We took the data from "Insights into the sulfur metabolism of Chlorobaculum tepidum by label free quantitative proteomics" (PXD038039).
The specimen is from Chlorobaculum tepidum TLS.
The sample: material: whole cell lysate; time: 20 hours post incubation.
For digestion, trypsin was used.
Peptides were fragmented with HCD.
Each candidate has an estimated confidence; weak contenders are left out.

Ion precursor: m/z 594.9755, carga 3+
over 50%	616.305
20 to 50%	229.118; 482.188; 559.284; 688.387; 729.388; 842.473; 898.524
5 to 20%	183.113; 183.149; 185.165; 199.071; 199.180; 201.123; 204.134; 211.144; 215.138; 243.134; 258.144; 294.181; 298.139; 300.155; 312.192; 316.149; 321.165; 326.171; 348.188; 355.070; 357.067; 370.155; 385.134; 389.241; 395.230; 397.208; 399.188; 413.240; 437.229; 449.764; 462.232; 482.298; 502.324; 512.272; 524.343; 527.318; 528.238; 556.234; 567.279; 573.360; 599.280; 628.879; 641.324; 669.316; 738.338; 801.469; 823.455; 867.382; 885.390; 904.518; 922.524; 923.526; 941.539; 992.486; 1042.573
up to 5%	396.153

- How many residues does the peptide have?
  15 amino acid residues.

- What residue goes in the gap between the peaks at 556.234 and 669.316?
  The match is leucine or isoleucine (L/I): gap 113.082, residue mass 113.084.

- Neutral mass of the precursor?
  1781.905 Da, i.e. (m/z − 1.00728) × 3.

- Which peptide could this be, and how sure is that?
  MTHWISEPLDALLEK (almost certain)

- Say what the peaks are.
  y3 389.241; y4 502.324; y5 573.360; y6 688.387; y7 801.469; y8 898.524; y8++ 449.764; b3 370.155; b4 556.234; b5 669.316; b7 885.390; y2-H2O 258.144; b6-H2O 738.338; b7-H2O 867.382; a4 528.238; a5 641.324; int(LDA) 300.155; int(PLD) 326.171; int(PLDA) 397.208; int(LDAL) 413.240; int(HWI) 437.229

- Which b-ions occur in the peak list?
  b3, b4, b5 and b7.

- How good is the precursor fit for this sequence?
  With a calculated m/z of 594.9747, the error comes to +1.4 ppm.

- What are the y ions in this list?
  y3, y4, y5, y6, y7 and y8.

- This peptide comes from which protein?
  6-phosphogluconolactonase (pgl, Q8KBB8), residues 4 to 18.